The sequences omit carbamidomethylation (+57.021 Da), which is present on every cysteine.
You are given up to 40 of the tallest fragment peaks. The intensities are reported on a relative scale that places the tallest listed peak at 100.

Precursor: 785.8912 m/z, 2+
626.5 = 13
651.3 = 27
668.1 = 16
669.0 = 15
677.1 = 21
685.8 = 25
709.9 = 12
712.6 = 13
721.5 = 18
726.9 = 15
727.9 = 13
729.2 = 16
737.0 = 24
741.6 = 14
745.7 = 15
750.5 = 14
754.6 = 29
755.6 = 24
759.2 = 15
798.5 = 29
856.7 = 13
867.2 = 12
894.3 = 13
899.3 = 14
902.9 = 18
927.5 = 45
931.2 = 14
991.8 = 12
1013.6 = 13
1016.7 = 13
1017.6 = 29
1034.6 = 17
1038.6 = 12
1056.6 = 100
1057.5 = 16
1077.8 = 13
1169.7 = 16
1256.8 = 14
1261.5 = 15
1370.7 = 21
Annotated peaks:
* 651.3 = y5
* 798.5 = y6 +F
* 927.5 = y7 +E
* 1056.6 = y8 +E
* 1169.7 = y9 +L
* 1256.8 = y10 +S
* 1370.7 = y11 +N
* 685.8 = y11 2+
* 1034.6 = b9
* 626.5 = b6-H2O
* 1017.6 = b9-NH3
* 1057.5 = y8 iso1
Call: TVNSLEEFNNIYK (99%)
Modifications: none | Precursor error: +0.2 ppm | Bond coverage: 8 of 12 | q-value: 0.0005 | Protein: Uncharacterized protein (mhp351, Q600V3) | Residues: 470-482 | Taxon: Mesomycoplasma hyopneumoniae | Precursor neutral mass: 1569.768 Da

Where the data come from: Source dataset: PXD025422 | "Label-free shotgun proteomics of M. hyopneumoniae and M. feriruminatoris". Organisms in this study: Mesomycoplasma hyopneumoniae 232 and Mycoplasma feriruminatoris. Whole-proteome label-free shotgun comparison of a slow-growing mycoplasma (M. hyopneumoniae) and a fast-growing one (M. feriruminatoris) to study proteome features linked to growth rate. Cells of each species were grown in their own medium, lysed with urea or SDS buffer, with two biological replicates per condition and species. Conditions of this sample: strain: 232; material: cells; medium: Hayflick medium without glucose with 0.5% sodium pyruvate; time: 48 h growth. The digest was prepared with trypsin. Measured on LTQ Orbitrap Velos (CID). Expect fragment mass errors of up to 0.5 m/z.